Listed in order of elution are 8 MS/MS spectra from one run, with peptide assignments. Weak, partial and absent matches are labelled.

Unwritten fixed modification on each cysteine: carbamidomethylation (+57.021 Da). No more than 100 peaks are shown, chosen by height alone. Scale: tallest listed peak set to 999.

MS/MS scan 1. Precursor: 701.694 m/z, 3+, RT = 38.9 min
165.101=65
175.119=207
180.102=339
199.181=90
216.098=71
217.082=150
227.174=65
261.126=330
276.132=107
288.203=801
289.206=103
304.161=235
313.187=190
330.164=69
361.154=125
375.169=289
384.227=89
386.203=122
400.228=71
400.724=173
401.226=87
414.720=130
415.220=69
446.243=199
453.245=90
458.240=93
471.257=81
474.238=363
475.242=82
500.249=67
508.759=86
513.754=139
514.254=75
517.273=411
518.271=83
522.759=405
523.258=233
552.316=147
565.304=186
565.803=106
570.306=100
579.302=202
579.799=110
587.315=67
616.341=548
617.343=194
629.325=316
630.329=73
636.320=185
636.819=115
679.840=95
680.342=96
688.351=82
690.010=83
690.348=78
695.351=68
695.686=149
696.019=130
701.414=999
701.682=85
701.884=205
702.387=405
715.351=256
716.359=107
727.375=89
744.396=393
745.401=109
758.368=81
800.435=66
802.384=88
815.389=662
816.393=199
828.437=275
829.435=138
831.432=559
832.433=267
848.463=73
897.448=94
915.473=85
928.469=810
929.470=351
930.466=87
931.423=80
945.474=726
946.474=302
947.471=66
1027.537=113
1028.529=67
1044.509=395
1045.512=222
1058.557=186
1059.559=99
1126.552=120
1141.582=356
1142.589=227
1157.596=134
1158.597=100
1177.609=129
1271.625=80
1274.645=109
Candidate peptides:
- KRDWEISELNSQVNDLR at M+1 (confidence 99%)
Formula: C89H144N28O31 | Source protein: Troponin I (PSYICH_LOCUS2233, A0A9P0G3I4) | Position in protein: 119-135 | Residues the ladder does not order: K1-D3, W4-E5, N14-D15
Fragment assignments: y1 at 175.119, y2 at 288.203, y4 at 517.273, y5 at 616.341, y6 at 744.396, y7 at 831.432, y8 at 945.474, y9 at 1058.557, y11 at 1274.645, b3 at 400.228, b5 at 715.351, b6 at 828.437, b6^2+ at 414.720, b7 at 915.473, b7^2+ at 458.240, b8 at 1044.509, b8^2+ at 522.759, b9 at 1157.596, b9^2+ at 579.302, b10 at 1271.625, b10^2+ at 636.320, b11^2+ at 679.840, y3-NH3 at 386.203, y4-NH3 at 500.249, y6-NH3 at 727.375, b7-H2O at 897.448, b8-H2O^2+ at 513.754, a6 at 800.435, p-H2O^3+ at 695.351, p-NH3^3+ at 695.686, int SQ at 216.098, int SE at 217.082, int EIS at 330.164, y2 isotope at 289.206, b6^2+ isotope at 415.220, b8-H2O^2+ isotope at 514.254, y4 isotope at 518.271, b8^2+ isotope at 523.258, b9^2+ isotope at 579.799, y5 isotope at 617.343, b10^2+ isotope at 636.819, b11^2+ isotope at 680.342, p-NH3^3+ isotope at 696.019, b5 isotope at 716.359, y6 isotope at 745.401, b6 isotope at 829.435, y7 isotope at 832.433, y8 isotope at 946.474, y8 2nd isotope at 947.471, b8 isotope at 1045.512, y9 isotope at 1059.559, b9 isotope at 1158.597

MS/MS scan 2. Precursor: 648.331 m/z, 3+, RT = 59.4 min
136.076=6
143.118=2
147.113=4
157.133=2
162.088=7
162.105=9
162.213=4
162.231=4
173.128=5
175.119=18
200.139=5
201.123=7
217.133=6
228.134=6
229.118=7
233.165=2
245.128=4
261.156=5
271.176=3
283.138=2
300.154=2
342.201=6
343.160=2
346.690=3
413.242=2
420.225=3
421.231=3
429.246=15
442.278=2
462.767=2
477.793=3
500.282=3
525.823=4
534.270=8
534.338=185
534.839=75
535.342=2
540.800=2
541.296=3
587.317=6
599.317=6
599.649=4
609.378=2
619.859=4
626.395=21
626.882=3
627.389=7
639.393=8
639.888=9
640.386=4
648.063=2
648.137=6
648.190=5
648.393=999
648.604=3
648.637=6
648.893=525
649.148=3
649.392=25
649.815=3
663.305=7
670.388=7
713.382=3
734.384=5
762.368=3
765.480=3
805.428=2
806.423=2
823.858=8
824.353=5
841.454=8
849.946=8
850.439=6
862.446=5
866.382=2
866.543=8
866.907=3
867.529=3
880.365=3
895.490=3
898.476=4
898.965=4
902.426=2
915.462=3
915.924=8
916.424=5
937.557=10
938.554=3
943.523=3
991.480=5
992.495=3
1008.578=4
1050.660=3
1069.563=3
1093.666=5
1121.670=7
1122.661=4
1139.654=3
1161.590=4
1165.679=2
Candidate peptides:
- EGENATFIHWGNLLVNK at M+1 (confidence 40%)
- EGEN(deam)ATFIHWGNLLVNK (confidence 10%)
Fragment assignments (best match): y1 at 147.113, y2 at 261.156, y8 at 943.523, y9^2+ at 540.800, y14-NH3^2+ at 805.428, y16-NH3^2+ at 898.476

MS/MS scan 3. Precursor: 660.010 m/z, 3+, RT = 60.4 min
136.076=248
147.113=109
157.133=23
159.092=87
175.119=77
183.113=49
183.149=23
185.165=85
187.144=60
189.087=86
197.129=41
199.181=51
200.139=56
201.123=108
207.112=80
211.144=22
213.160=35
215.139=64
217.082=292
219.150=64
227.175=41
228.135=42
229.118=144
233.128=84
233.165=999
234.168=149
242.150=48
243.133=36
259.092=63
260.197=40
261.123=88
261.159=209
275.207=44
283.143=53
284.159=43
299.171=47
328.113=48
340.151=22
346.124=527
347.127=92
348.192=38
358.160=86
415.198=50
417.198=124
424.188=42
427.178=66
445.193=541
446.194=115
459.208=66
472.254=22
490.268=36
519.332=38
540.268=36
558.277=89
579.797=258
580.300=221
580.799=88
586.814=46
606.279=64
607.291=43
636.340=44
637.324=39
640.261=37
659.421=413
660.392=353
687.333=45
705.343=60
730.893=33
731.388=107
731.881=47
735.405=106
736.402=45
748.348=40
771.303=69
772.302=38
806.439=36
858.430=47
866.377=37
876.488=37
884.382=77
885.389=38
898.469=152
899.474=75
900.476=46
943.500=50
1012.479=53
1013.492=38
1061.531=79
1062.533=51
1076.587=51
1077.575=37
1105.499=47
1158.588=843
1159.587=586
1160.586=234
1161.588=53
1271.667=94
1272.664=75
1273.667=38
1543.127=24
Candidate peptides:
- FISEEVIPYYSEMLKK at M+2 (confidence 99%)
Formula: C93H142N18O27S | Source protein: Vitellogenin (PSYICH_LOCUS4159, A0A9P0GA57) | Position in protein: 597-612 | Residues the ladder does not order: F1-I2, S11-E12, M13-L14
Fragment assignments: y1 at 147.113, y2 at 275.207, y4 at 519.332, y6 at 735.405, y7 at 898.469, y8 at 1061.531, y9 at 1158.588, y9^2+ at 579.797, y10 at 1271.667, y10^2+ at 636.340, y14^2+ at 858.430, b2 at 261.159, b3 at 348.192, b5 at 606.279, b6 at 705.343, b6-H2O at 687.333, a2 at 233.165, int IS-H2O at 183.113, int IP-CO at 183.149, int VI-CO at 185.165, int SE-CO at 189.087, int IS at 201.123, int IP at 211.144, int VI at 213.160, int SE at 217.082, int EV at 229.118, int PY-CO at 233.128, int EE at 259.092, int PY at 261.123, int SEE-H2O at 328.113, int EEV-H2O at 340.151, int SEE at 346.124, int EEV at 358.160, int PYY at 424.188, int SEEV at 445.193, int ISEE at 459.208, int PYYSE at 640.261, int PYYSEM at 771.303, Imm-Y at 136.076, a2 isotope at 234.168, int SEE isotope at 347.127, int SEEV isotope at 446.194, y9^2+ isotope at 580.300, y9^2+ 2nd isotope at 580.799, y6 isotope at 736.402, int PYYSEM isotope at 772.302, y7 isotope at 899.474, y7 2nd isotope at 900.476, y8 isotope at 1062.533, y9 isotope at 1159.587, y9 2nd isotope at 1160.586, y9 3rd isotope at 1161.588, y10 isotope at 1272.664, y10 2nd isotope at 1273.667

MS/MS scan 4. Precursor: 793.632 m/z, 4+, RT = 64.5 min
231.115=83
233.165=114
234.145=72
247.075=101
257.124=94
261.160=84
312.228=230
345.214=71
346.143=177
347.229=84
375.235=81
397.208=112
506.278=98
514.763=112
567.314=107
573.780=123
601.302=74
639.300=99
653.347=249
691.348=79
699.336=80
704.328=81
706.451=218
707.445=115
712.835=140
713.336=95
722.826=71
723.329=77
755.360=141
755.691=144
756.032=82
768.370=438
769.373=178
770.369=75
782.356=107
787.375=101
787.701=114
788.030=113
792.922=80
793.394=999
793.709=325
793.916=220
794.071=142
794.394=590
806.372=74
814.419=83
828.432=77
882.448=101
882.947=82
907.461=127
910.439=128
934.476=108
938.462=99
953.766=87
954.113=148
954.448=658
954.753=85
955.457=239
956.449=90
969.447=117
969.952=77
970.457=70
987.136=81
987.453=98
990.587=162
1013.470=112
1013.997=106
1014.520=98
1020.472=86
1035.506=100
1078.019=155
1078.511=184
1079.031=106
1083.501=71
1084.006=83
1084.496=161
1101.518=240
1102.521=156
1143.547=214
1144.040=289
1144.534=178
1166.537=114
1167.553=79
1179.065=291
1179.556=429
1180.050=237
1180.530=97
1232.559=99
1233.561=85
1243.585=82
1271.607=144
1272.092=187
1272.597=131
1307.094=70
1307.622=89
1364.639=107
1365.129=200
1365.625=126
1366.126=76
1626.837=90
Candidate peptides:
- VLVMDAGQAMEFDHPHLLMQNPEGYLSK at M+1 (confidence 95%)
Formula: C140H216N36O42S3 | Source protein: Uncharacterized protein (PSYICH_LOCUS892, A0A9P0CGI8) | Position in protein: 1301-1328 | Residues the ladder does not order: V1-V3, G7-Q8, E11-D13, P15-L18, P22-E23, G24-Y25, S27-K28
Fragment assignments: y2 at 234.145, y3 at 347.229, y5 at 567.314, y7^2+ at 397.208, y8 at 907.461, y9 at 1035.506, y10 at 1166.537, y14 at 1626.837, y15^2+ at 882.448, y18^2+ at 1078.019, y19^2+ at 1143.547, y20^2+ at 1179.065, y22^2+ at 1271.607, y23^2+ at 1307.094, y24^2+ at 1364.639, y25^3+ at 953.766, b3 at 312.228, b8 at 814.419, b20^3+ at 755.360, b21-H2O^2+ at 1180.530, int AGQ at 257.124, int VMD at 346.143, b20^3+ isotope at 755.691, b20^3+ 2nd isotope at 756.032, y15^2+ isotope at 882.947, y18^2+ isotope at 1078.511, y19^2+ isotope at 1144.040, y19^2+ 2nd isotope at 1144.534, y20^2+ isotope at 1179.556, y20^2+ 2nd isotope at 1180.050, y24^2+ isotope at 1365.129, y24^2+ 2nd isotope at 1365.625, y24^2+ 3rd isotope at 1366.126

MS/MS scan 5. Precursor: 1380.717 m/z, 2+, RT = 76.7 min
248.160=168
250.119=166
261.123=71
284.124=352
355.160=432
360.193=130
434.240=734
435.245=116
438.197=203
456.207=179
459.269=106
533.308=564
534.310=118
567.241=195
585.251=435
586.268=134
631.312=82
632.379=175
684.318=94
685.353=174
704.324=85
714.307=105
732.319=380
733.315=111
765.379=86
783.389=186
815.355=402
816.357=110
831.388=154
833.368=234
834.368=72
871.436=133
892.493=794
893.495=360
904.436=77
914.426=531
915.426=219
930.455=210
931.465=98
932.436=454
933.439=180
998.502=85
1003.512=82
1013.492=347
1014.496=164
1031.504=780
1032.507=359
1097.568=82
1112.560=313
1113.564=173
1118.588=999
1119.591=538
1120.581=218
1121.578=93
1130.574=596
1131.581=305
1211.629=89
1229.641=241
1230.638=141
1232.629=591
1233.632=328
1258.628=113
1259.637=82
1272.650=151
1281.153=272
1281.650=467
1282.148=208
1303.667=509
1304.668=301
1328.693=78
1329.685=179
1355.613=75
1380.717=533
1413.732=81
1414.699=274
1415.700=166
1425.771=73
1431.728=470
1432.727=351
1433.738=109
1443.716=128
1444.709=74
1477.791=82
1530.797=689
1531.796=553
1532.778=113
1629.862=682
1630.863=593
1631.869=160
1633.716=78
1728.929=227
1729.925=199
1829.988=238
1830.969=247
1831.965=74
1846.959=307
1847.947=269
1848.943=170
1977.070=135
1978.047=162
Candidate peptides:
- VVPGEATEFTVVVQANPEPYVVWTK at M+1 (confidence 99%)
Formula: C129H195N29O38 | Source protein: Obscurin (PSYICH_LOCUS8494, A0A9P0GFX6) | Position in protein: 2251-2275 | Residues the ladder does not order: P3-E8, P17-E18, P19-Y20, T24-K25
Fragment assignments: y2 at 248.160, y3 at 434.240, y4 at 533.308, y5 at 632.379, y7 at 892.493, y9 at 1118.588, y10 at 1232.629, y11 at 1303.667, y12 at 1431.728, y13 at 1530.797, y14 at 1629.862, y15 at 1728.929, y16 at 1829.988, y23^2+ at 1281.153, b8 at 783.389, b9 at 930.455, b10 at 1031.504, b11 at 1130.574, b12 at 1229.641, y12-NH3 at 1414.699, b8-H2O at 765.379, b10-H2O at 1013.492, b11-H2O at 1112.560, b12-H2O at 1211.629, a10 at 1003.512, int PY at 261.123, int PGE at 284.124, int PGEA at 355.160, int PYV at 360.193, int NPEP at 438.197, int PGEAT at 456.207, int PGEATE at 585.251, int PEPYVV at 685.353, y3 isotope at 435.245, y4 isotope at 534.310, y7 isotope at 893.495, b9 isotope at 931.465, b10-H2O isotope at 1014.496, b10 isotope at 1032.507, b11-H2O isotope at 1113.564, y9 isotope at 1119.591, b11 isotope at 1131.581, b12 isotope at 1230.638, y10 isotope at 1233.632, y23^2+ isotope at 1281.650, y23^2+ 2nd isotope at 1282.148, y11 isotope at 1304.668, y12-NH3 isotope at 1415.700, y12 isotope at 1432.727, y12 2nd isotope at 1433.738, y13 isotope at 1531.796, y14 isotope at 1630.863, y14 2nd isotope at 1631.869, y15 isotope at 1729.925

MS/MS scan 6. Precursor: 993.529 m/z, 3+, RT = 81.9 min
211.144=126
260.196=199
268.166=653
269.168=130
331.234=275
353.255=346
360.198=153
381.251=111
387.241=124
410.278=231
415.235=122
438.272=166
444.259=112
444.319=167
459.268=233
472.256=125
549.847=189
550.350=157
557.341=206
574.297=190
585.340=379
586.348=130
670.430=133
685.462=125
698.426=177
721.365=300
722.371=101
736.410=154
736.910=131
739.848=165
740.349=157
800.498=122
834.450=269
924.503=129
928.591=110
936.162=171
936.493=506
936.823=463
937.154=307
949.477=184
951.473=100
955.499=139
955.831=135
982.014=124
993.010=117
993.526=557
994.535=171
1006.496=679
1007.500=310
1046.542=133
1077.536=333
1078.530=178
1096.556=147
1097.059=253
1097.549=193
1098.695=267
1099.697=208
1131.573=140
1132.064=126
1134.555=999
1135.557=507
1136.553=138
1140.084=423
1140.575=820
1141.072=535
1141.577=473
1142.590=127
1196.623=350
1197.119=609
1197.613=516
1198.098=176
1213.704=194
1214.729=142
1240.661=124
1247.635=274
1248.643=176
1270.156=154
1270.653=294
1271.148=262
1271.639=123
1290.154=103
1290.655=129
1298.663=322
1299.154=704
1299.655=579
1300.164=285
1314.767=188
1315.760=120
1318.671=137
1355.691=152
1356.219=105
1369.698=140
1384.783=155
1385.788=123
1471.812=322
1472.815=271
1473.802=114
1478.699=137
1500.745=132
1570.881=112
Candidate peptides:
- LGPLGFLSTEDEFVSGNN(deam)GIKDQILALK at M+2 (confidence 90%)
Formula: C134H214N32O44 | Source protein: Carboxylic ester hydrolase (PSYICH_LOCUS2120, A0A9P0CIA8) | Position in protein: 157-184 | Residues the ladder does not order: L1-G2, T9-F13, G16-N17, G19-I20, Q23-I24, L27-K28
Fragment assignments: y2 at 260.196, y3 at 331.234, y4 at 444.319, y6 at 685.462, y7 at 800.498, y8 at 928.591, y10 at 1098.695, y10^2+ at 549.847, y11 at 1213.704, y13 at 1384.783, y14 at 1471.812, y14^2+ at 736.410, y15 at 1570.881, y20^2+ at 1096.556, y21^2+ at 1140.084, y22^2+ at 1196.623, y23^2+ at 1270.156, y24^2+ at 1298.663, y26^3+ at 936.162, b3 at 268.166, b4 at 381.251, b5 at 438.272, b6 at 585.340, b7 at 698.426, y21-NH3^2+ at 1131.573, y24-NH3^2+ at 1290.154, a4 at 353.255, a5 at 410.278, a6 at 557.341, a7 at 670.430, int PLGF at 415.235, b3 isotope at 269.168, y10^2+ isotope at 550.350, b6 isotope at 586.348, y14^2+ isotope at 736.910, y26^3+ isotope at 936.493, y26^3+ 2nd isotope at 936.823, y26^3+ 3rd isotope at 937.154, y20^2+ isotope at 1097.059, y10 isotope at 1099.697, y22^2+ isotope at 1197.119, y22^2+ 2nd isotope at 1197.613, y23^2+ isotope at 1270.653, y23^2+ 2nd isotope at 1271.148, y24-NH3^2+ isotope at 1290.655, y24^2+ isotope at 1299.154, y24^2+ 2nd isotope at 1299.655, y24^2+ 3rd isotope at 1300.164, y13 isotope at 1385.788, y14 isotope at 1472.815

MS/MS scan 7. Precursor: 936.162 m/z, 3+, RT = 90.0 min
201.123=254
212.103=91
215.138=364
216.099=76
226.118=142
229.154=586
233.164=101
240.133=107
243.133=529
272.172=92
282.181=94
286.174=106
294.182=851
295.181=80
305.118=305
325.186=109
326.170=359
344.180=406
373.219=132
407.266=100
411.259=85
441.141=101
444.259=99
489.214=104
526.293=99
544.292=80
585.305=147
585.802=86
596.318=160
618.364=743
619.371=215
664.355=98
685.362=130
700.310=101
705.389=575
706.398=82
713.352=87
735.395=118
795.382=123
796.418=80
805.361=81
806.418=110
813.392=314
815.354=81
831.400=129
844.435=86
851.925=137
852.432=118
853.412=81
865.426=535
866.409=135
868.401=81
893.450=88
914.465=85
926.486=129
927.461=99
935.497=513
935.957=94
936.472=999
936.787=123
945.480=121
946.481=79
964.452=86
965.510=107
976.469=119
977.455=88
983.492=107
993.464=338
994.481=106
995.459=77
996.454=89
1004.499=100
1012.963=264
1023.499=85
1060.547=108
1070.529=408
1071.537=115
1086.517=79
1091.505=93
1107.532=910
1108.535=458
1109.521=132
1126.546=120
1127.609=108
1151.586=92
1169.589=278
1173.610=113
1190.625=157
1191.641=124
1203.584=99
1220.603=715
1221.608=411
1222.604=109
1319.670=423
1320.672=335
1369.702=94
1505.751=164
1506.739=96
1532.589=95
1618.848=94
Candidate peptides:
- IETISESALGSVISVVLNQCSPNIFK at M+1 (confidence 99%)
Formula: C123H205N31O41S | Source protein: Proteasome activator complex subunit 4 (PSYICH_LOCUS8718, A0A9P0D161) | Position in protein: 568-593 | Residues the ladder does not order: I1-E2, I4-S5, E6-A8, L9-V12, S14-V15, P22-N23, F25-K26
Fragment assignments: y2 at 294.182, y3 at 407.266, y5 at 618.364, y6 at 705.389, y7 at 865.426, y8 at 993.464, y9 at 1107.532, y10 at 1220.603, y11 at 1319.670, y13 at 1505.751, y14 at 1618.848, b2 at 243.133, b3 at 344.180, b5 at 544.292, b8 at 831.400, y8-NH3 at 976.469, y10-NH3 at 1203.584, b3-H2O at 326.170, b5-H2O at 526.293, b8-H2O at 813.392, b9-H2O at 926.486, b10-H2O at 983.492, b11-H2O at 1070.529, b12-H2O at 1169.589, b14-H2O at 1369.702, a2 at 215.138, int IS at 201.123, int PN at 212.103, int SVV at 286.174, int PNI at 325.186, y5 isotope at 619.371, y6 isotope at 706.398, b11-H2O isotope at 1071.537, y9 isotope at 1108.535, y10 isotope at 1221.608, y10 2nd isotope at 1222.604, y11 isotope at 1320.672

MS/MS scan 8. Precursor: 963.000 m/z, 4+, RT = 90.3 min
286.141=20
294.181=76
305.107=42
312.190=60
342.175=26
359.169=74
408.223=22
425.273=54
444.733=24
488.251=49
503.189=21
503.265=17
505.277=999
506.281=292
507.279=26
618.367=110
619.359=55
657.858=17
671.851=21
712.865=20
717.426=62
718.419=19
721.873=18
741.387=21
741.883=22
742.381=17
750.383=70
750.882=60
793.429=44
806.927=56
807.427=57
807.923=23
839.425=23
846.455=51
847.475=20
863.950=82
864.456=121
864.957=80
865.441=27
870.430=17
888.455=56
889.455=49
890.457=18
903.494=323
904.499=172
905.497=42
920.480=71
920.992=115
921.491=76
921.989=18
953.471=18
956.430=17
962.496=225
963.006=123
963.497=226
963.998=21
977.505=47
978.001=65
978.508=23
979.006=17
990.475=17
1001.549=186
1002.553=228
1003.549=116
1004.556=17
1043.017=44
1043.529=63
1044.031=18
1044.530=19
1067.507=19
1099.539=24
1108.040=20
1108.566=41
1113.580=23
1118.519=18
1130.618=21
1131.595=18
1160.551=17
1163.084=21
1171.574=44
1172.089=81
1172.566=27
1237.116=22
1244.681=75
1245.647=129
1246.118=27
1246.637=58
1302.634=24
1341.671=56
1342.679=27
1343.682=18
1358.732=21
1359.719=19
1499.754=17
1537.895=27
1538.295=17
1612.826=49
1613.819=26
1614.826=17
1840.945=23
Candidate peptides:
- TPLLYYHIPGWTGININMEQFLN(deam)QVGEVIPNFK at M+2 (confidence 65%)
- TPLLYYHIPGWTGININMEQFLNQ(deam)VGEVIPNFK at M+2 (confidence 20%)
Source protein: N-acetylneuraminate lyase (PSYICH_LOCUS7811, A0A9P0CSU4) | Position in protein: 135-167
Fragment assignments (best match): y2 at 294.181, y3 at 408.223, y4 at 505.277, y5 at 618.367, y6 at 717.426, y7 at 846.455, y8 at 903.494, y9 at 1002.553, y10 at 1130.618, y11 at 1245.647, y12 at 1358.732, b3 at 312.190, b4 at 425.273, b7 at 888.455, b7^2+ at 444.733, b8 at 1001.549, b11 at 1341.671, b12^2+ at 721.873, b13 at 1499.754, b13^2+ at 750.383, b14 at 1612.826, b14^2+ at 806.927, b15^2+ at 863.950, b16^2+ at 920.480, b17^2+ at 977.505, b18^2+ at 1043.017, b20^2+ at 1171.574, y4-NH3 at 488.251, y10-NH3 at 1113.580, b7-H2O at 870.430, b12-H2O^2+ at 712.865, b13-H2O^2+ at 741.387, b20-NH3^2+ at 1163.084, p^4+ at 962.496, int VGE at 286.141, int NIN at 342.175, int PNF at 359.169, int NMEQ at 503.189, y4 isotope at 506.281, b13-H2O^2+ isotope at 741.883, b13-H2O^2+ 2nd isotope at 742.381, b13^2+ isotope at 750.882, b14^2+ isotope at 807.427, b14^2+ 2nd isotope at 807.923, b15^2+ isotope at 864.456, b15^2+ 2nd isotope at 864.957, b7 isotope at 889.455, b7 2nd isotope at 890.457, y8 isotope at 904.499, y8 2nd isotope at 905.497, b17^2+ isotope at 978.001, b17^2+ 2nd isotope at 978.508, b17^2+ 3rd isotope at 979.006, y9 isotope at 1003.549, y9 2nd isotope at 1004.556, b11 isotope at 1342.679, b11 2nd isotope at 1343.682, b14 isotope at 1613.819, b14 2nd isotope at 1614.826

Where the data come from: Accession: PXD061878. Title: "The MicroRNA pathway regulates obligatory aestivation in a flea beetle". The sample was taken from Psylliodes chrysocephalus. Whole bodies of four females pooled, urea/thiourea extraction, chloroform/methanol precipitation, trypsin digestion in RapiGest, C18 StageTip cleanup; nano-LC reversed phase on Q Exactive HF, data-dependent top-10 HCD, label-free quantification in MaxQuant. Sample conditions: material: whole body, adult females (pool of 4). Enzymatic digestion was performed using trypsin. Precursors were fragmented using HCD.